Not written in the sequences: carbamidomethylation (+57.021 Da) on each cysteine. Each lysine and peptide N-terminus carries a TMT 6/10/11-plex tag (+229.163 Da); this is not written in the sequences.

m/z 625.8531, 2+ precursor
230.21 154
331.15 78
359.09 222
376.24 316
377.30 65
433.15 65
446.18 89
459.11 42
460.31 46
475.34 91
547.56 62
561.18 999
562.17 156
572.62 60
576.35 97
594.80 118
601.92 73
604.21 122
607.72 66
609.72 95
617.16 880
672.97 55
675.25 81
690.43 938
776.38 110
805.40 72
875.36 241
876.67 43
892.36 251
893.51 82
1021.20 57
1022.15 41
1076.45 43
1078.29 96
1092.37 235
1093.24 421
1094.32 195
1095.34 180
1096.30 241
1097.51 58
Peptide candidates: {"ESDNTVK": "near certain"}
Mods: only the fixed ones
Elemental formula: C47[13C]8H93N11[15N]2O19
Calculated monoisotopic mass: 1249.6920 Da
Bonds covered: 6 of 6
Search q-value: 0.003
Protein: Ephrin-B1 (Efnb1, P52795)
Position in protein: 184-190
Organism: Mus musculus
Neutral mass: 1249.692 Da
Residues whose order the peaks leave open: none
Peak annotations: a1 = 331.15, b1 = 359.09, y1 = 376.24, y1 M+1 = 377.30, b2 = 446.18, y2 = 475.34, b3 = 561.18, b3 M+1 = 562.17, y3 = 576.35, precursor-H2O++ = 617.16, b4 = 675.25, y4 = 690.43, b5 = 776.38, y5 = 805.40, b6 = 875.36, y6 = 892.36, y6 M+1 = 893.51

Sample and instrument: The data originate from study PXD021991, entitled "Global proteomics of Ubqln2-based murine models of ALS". The study's record names Homo sapiens and Mus musculus. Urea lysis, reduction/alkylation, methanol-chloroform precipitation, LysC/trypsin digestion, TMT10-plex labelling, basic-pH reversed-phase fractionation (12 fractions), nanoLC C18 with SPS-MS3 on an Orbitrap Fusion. Sample conditions: material: hippocampus; tmt channels: Ubqln2 knockout and wild type littermates mixed; method: TMT10-plex SPS-MS3, Orbitrap Fusion; fraction: 7. Proteolysis: trypsin. Fragmentation: CID. Low-resolution MS/MS; allow 0.5 m/z on fragment masses.